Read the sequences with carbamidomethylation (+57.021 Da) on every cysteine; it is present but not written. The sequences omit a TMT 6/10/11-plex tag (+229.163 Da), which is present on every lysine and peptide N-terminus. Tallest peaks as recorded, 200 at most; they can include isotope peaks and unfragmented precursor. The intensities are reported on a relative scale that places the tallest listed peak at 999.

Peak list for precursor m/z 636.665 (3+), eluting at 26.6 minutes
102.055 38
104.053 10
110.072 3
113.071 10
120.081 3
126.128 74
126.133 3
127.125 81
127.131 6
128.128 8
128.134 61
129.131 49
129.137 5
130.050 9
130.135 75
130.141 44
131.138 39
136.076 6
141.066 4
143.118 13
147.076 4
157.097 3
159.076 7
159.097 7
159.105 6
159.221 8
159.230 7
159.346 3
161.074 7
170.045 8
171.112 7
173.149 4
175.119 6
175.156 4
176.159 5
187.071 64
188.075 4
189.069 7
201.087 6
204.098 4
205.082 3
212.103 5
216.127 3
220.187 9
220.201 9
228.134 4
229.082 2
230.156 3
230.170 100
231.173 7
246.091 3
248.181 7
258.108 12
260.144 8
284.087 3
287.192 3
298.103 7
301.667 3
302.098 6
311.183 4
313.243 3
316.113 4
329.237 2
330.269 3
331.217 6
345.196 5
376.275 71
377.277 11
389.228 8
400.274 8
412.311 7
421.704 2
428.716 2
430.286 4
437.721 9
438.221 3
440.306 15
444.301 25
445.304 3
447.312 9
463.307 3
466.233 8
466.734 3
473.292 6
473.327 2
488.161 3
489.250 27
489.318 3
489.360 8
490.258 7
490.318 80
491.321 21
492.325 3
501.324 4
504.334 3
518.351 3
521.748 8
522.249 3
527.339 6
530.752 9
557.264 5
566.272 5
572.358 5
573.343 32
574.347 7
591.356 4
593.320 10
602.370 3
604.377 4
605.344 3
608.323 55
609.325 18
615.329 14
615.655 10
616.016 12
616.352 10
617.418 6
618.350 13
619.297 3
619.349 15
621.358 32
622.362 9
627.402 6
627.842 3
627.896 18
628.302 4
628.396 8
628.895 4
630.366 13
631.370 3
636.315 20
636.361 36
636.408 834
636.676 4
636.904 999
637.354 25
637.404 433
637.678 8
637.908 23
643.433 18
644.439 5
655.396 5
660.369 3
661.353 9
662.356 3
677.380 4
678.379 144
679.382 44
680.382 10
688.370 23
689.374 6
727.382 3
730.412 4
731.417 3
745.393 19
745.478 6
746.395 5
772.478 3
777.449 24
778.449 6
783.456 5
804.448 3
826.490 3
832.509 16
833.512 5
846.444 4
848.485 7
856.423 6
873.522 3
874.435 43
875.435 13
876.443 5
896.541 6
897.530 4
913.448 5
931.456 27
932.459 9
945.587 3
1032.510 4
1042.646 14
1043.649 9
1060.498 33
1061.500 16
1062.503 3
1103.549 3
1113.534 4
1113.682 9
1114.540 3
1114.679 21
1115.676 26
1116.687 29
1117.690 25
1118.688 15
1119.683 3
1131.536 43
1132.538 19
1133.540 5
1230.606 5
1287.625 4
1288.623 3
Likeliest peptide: TIEN(deam)GEGEAVGMNK - 99%
Molecular formula: C74[13C]8H136N18[15N]2O29S
Calculated monoisotopic mass: 1906.9712 Da
Explained intensity: 34%
Neutral mass: 1906.973 Da
Order not fixed by the main ion series: none
Explained peaks: 376.28 y1, 490.32 y2, 621.36 y3, 311.18 y3++, 678.38 y4, 777.45 y5, 389.23 y5++, 848.49 y6, 331.22 b1, 444.30 b2, 573.34 b3, 688.37 b4, 745.39 b5, 874.44 b6, 931.46 b7, 1060.50 b8, 1131.54 b9, 1230.61 b10, 1287.63 b11, 473.29 y2-NH3, 660.37 y4-H2O, 661.35 y4-NH3, 727.38 b5-H2O, 856.42 b6-H2O, 913.45 b7-H2O, 1113.53 b9-H2O, 846.44 a6, 1032.51 a8, 143.12 internal-AV-CO, 157.10 internal-VG, 159.08 internal-GE-CO, 161.07 internal-GM-CO, 171.11 internal-AV, 187.07 internal-GE, 189.07 internal-GM, 201.09 internal-EA, 228.13 internal-AVG, 246.09 internal-MN, 258.11 internal-GEA, 284.09 internal-EN(deam)G-H2O, 298.10 internal-EGE-H2O, 302.10 internal-EN(deam)G, 316.11 internal-EGE, 102.06 imm. E, 104.05 imm. M, 230.17 tag ion, 126.13 reporter, 126.13 reporter, 127.13 reporter, 127.13 reporter, 128.13 reporter, 128.13 reporter, 129.13 reporter, 129.14 reporter, 130.14 reporter, 130.14 reporter, 131.14 reporter, 188.08 internal-GE iso1, 231.17 tag ion iso1, 377.28 y1 iso1, 445.30 b2 iso1, 491.32 y2 iso1, 492.33 y2 iso2, 574.35 b3 iso1, 622.36 y3 iso1, 662.36 y4-NH3 iso1, 679.38 y4 iso1, 680.38 y4 iso2, 689.37 b4 iso1, 746.40 b5 iso1, 778.45 y5 iso1, 875.44 b6 iso1, 876.44 b6 iso2, 932.46 b7 iso1, 1061.50 b8 iso1, 1062.50 b8 iso2, 1114.54 b9-H2O iso1, 1132.54 b9 iso1, 1133.54 b9 iso2, 1288.62 b11 iso1

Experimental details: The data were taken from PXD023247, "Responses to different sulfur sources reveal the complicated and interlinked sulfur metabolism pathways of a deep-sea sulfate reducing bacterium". Derived from Oceanidesulfovibrio marinus. Experimental condition: run type: fraction series; strain: CS1; material: cells. The proteins were cleaved with trypsin. Measured on Q Exactive Plus (HCD).